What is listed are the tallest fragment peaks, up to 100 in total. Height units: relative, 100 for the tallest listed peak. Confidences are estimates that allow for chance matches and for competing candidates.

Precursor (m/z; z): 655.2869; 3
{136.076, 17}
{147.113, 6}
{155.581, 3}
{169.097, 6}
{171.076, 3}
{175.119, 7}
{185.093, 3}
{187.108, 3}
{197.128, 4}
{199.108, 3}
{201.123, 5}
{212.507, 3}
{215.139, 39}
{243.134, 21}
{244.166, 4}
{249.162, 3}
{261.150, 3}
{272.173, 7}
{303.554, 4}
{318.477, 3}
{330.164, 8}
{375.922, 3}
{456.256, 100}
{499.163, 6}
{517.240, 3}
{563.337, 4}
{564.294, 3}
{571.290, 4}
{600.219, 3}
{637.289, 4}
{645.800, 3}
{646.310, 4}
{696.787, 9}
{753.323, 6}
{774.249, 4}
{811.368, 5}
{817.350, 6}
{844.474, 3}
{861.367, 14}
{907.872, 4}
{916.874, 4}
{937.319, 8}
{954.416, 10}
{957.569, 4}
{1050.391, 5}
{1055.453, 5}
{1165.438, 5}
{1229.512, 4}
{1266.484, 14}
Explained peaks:
175.119 → y1 +R
272.173 → y2 +P
456.256 → y4 +PS
571.290 → y5 +D
817.350 → y7 +MD
954.416 → y8 +H
1055.453 → y9 +T
1229.512 → y10 +C[Propionamide]
696.787 → y11++ +Y
753.323 → y12++ +L
861.367 → y14++ +TD
243.134 → b2 +LE
916.874 → y15-H2O++
215.139 → a2
185.093 → internal-PS
330.164 → internal-TDL
499.163 → internal-HMDD
136.076 → imm. Y
Peptide candidates:
  LETDLYC[Propionamide]THMDDPSPR, probability 99%
Molecular formula: C82H126N22O30S2
Error: -3.2 ppm
Bond coverage: 11 of 15
Protein match: Carbonic anhydrase (CA12, F1MPL2)
Species: Bos taurus
Observed mass: 1962.839 Da

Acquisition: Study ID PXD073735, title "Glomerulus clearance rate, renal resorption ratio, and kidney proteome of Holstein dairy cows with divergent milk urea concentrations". Taxonomy: Bos taurus. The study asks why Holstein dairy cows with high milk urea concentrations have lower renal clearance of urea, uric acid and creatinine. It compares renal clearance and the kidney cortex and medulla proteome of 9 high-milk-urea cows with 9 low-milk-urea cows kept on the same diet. The sample: strain: German Holstein; material: kidney cortex and medulla; medium: total mixed ration, 15% crude protein. Proteolytic enzyme: trypsin. The spectra were recorded on Q Exactive HF.